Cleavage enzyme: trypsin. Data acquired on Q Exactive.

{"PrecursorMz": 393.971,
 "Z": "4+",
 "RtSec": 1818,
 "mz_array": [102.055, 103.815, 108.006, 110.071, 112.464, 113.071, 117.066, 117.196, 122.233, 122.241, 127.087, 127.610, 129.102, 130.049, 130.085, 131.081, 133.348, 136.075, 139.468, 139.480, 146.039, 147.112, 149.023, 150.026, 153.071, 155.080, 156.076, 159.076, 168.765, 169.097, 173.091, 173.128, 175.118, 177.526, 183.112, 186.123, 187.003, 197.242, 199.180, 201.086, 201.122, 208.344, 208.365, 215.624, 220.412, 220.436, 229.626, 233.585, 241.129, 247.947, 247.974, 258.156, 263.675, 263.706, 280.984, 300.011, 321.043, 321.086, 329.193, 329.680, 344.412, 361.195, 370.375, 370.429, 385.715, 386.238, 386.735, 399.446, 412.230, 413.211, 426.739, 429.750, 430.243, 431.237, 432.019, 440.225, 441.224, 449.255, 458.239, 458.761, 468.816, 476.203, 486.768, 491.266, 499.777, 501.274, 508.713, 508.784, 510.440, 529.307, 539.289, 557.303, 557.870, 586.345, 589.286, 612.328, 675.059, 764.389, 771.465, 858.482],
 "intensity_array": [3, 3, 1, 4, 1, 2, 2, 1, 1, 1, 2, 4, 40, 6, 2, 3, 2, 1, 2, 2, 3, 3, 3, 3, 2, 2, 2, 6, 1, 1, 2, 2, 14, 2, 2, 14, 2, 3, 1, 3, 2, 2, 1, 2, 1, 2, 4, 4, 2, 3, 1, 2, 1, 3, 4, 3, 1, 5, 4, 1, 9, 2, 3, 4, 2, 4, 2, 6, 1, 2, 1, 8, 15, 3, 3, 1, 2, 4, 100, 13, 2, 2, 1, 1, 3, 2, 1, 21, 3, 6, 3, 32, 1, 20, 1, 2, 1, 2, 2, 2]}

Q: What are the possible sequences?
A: TRAEVTGSGKKPWR
ID confidence: very high
Other contenders: none

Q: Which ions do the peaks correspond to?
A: 102.055 [Imm-E], 131.081 [internal TG-CO], 159.076 [internal TG], 173.091 [internal AE-CO], 173.128 [internal VT-CO], 175.118 [y1], 183.112 [internal VT-H2O], 186.123 [internal GK], 201.086 [internal AE], 201.122 [internal VT], 229.626 [b4++], 241.129 [b2-NH3], 258.156 [b2], 329.193 [b3], 329.680 [b6++], 361.195 [y2], 386.238 [y6++], 429.750 [y7++], 430.243 [a4], 440.225 [b4-H2O], 441.224 [y3-NH3], 449.255 [y8-H2O++], 458.239 [b4], 491.266 [y13+++], 499.777 [y9-H2O++], 508.784 [y9++], 529.307 [a5], 539.289 [b5-H2O], 557.303 [b5], 586.345 [y4], 771.465 [y6], 858.482 [y7]

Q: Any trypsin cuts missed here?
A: 2 (after R2 and K10).

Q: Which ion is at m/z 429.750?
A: At m/z 429.750: y7++, corresponding to the last 7 residues (SGKKPWR), charge 2+.

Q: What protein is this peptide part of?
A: Large ribosomal subunit protein uL4 (rplD, P60725, Escherichia coli), residues 48 to 61.